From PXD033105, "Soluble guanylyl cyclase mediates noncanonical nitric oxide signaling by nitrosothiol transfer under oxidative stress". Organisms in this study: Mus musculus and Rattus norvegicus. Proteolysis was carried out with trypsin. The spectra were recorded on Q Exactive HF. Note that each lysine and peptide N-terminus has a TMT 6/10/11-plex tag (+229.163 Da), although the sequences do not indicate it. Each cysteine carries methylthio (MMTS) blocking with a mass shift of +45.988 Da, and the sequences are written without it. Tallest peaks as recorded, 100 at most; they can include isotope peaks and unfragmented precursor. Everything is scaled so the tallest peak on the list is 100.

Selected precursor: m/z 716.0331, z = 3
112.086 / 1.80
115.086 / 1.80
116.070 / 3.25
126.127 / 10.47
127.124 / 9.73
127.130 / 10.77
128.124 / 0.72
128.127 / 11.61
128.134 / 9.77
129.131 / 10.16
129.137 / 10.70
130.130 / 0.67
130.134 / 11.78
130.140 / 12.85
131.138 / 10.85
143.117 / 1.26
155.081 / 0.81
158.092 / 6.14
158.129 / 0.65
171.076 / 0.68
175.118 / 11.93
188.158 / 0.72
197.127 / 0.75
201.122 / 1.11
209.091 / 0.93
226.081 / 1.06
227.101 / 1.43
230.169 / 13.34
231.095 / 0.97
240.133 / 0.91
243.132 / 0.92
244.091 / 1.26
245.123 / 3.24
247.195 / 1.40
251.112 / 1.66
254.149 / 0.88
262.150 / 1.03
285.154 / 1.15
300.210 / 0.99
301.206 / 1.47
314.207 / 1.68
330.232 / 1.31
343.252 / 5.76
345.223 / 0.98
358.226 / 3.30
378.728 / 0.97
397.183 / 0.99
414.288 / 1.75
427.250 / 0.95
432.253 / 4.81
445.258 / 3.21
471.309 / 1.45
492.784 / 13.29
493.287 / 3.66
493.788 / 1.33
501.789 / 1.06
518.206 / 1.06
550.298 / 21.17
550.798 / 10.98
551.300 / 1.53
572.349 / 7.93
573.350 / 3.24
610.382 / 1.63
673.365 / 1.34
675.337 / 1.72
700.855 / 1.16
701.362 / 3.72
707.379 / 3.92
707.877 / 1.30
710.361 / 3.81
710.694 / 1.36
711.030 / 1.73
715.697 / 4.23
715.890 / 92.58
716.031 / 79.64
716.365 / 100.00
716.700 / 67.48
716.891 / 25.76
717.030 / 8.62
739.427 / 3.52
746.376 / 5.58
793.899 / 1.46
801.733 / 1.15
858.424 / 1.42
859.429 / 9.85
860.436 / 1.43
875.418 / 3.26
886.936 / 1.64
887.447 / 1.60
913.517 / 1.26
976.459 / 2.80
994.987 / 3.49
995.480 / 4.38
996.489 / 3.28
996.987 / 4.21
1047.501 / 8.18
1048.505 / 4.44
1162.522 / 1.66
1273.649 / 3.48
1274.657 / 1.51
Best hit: LQRELDDATEANEGLSR, firm
Modified residues: only the fixed ones
Elemental formula: C85[13C]4H149N26[15N]O34
Theoretical neutral mass: 2145.0865 Da
Explained intensity: 70%
Cleavages seen: 13 of 16
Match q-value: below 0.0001
Observed mass: 2145.077 Da
Residues whose order the peaks leave open: L5-D6, N12-E13, G14-L15
Labelled peaks:
716.365	p³⁺ M+1
716.031	p³⁺
716.700	p³⁺ M+2
550.298	b7²⁺
230.169	tag ion
492.784	b6²⁺
130.140	reporter ion
175.118	y1
130.134	reporter ion
128.127	reporter ion
550.798	b7²⁺ M+1
131.138	reporter ion
127.130	reporter ion
129.137	reporter ion
126.127	reporter ion
129.131	reporter ion
128.134	reporter ion
127.124	reporter ion
717.030	p³⁺ M+3
1047.501	y10
158.092	y1-NH3
343.252	b1
746.376	y7
432.253	y4
1048.505	y10 M+1
710.361	p-NH3³⁺
493.287	b6²⁺ M+1
739.427	b4-NH3
875.418	y8
245.123	y2-NH3
976.459	y9
112.086	immonium R-NH3
711.030	p-NH3³⁺ M+2
675.337	y6
314.207	b3²⁺
1162.522	y11
610.382	b3-NH3
551.300	b7²⁺ M+2
471.309	b2
710.694	p-NH3³⁺ M+1
493.788	b6²⁺ M+2
244.091	int(NE)
700.855	b10²⁺
201.122	int(LS)
226.081	int(NE-H2O)
262.150	y2
378.728	b4²⁺
231.095	int(TE)
243.132	int(EL)
128.124	reporter ion
130.130	reporter ion